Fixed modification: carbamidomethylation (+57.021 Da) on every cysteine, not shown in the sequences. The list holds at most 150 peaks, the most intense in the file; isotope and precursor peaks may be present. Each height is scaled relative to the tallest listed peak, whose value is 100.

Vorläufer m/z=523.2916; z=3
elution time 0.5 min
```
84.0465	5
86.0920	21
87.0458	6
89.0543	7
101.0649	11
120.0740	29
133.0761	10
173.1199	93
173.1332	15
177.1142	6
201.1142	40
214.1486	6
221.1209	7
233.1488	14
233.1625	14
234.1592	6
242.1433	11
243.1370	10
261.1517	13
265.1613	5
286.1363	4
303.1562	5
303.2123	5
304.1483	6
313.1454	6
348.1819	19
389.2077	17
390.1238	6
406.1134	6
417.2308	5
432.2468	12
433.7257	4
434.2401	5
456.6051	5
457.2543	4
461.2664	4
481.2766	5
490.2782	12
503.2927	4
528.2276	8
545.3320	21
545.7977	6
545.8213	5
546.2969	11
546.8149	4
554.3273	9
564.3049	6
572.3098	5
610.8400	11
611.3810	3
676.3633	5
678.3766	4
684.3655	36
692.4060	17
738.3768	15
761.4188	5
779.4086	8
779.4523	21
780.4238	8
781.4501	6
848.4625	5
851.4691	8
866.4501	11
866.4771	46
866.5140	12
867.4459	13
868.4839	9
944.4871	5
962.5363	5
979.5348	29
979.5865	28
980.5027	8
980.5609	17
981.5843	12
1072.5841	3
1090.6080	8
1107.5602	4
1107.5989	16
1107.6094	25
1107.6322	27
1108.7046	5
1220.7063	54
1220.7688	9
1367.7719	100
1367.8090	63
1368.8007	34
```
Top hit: SLFLQLSSFLERK, probability 99%
Calculated monoisotopic mass: 1566.8770 Da
Precursor mass error: -15.3 ppm
Matched intensity: 33%
Backbone bonds with an ion: 10 of 12
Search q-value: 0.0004
Precursor neutral mass: 1566.853 Da
Order taken from the database: S1-L2, R12-K13
Ion assignments:
303.2123,y2 +RK
432.2468,y3 +E
545.3320,y4 +L
692.4060,y5 +F
779.4523,y6 +S
866.4771,y7 +S
979.5348,y8 +L
490.2782,y8^2+
1107.6094,y9 +Q
1220.7063,y10 +L
610.8400,y10^2+
1367.7719,y11 +F
461.2664,b4
761.4188,y6-18
848.4625,y7-18
962.5363,y8-17
481.2766,y8-18^2+
1090.6080,y9-17
545.7977,y9-17^2+
572.3098,b5-17
546.2969,internal FLER

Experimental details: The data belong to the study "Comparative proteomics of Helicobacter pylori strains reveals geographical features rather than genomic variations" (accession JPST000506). Experimental condition: organism: Helicobacter pylori. The proteins underwent trypsin digestion.